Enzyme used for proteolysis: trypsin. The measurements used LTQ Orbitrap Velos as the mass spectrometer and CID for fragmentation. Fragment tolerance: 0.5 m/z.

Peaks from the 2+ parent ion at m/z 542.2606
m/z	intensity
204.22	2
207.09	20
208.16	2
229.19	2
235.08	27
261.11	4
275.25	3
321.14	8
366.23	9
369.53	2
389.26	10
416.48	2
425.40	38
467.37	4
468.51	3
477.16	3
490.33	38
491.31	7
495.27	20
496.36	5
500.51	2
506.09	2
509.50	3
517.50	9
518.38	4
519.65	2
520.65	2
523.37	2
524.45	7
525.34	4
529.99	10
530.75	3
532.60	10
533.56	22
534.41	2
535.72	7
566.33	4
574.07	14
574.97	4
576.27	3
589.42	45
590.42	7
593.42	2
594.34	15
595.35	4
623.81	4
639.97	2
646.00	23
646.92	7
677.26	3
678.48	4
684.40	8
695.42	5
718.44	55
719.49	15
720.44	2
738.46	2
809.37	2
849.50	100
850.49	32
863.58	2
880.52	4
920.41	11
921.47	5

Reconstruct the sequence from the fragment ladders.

Precursor record: m/z 542.2606 | charge 2+ | neutral mass 1082.507 Da.

y series | from C-terminus | start H2O + H+ (19.018):
y2 204.22: +185.20 = perhaps A + N, or G + K/Q (order unknown)
y3 275.25: +71.03 = A
y4 389.26: +114.01 = N
y5 490.33: +101.07 = T
y6 589.42: +99.09 = V
y7 718.44: +129.02 = E
y8 849.50: +131.06 = M
Difference between MH+ and the last y ion: 234.01 = a stretch that the mass alone does not identify

In the b series, reading runs from the N-terminus and begins at a proton (1.007):
b? 235.08: +234.07 = a stretch that the mass alone does not identify
b? 366.23: +131.15 = M
b? 495.27: +129.04 = E
b? 594.34: +99.07 = V
b? 695.42: +101.08 = T
b? 880.52: +185.10 = perhaps A + N, or G + K/Q (order unknown)
How far from the last b ion to MH+ minus water? 184.98 = perhaps A + N, or G + K/Q (order unknown)

Result: [234.07]MEVTNA[185.20], incomplete where a mass is shown.

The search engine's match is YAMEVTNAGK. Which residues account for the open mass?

YA accounts for the 234.07 gap (calc. 234.100).
GK accounts for the 185.20 gap (calc. 185.116).
Peptide mass: 1082.507 Da (calculated).

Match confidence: very high, 99%
Labelled peaks: [(849.50, "y8"), (718.44, "y7"), (589.42, "y6"), (425.40, "y8(2+)"), (490.33, "y5"), (850.49, "y8 M+1"), (235.08, "b2"), (533.56, "p-H2O(2+)"), (495.27, "b4"), (207.09, "a2"), (594.34, "b5"), (719.49, "y7 M+1"), (920.41, "b9-NH3 or y9"), (389.26, "y4"), (366.23, "b3"), (491.31, "y5 M+1"), (590.42, "y6 M+1"), (496.36, "b4 M+1"), (695.42, "b6"), (880.52, "b8"), (467.37, "a4"), (566.33, "a5"), (595.35, "b5 M+1"), (275.25, "y3"), (576.27, "b5-H2O"), (477.16, "b4-H2O"), (204.22, "y2")]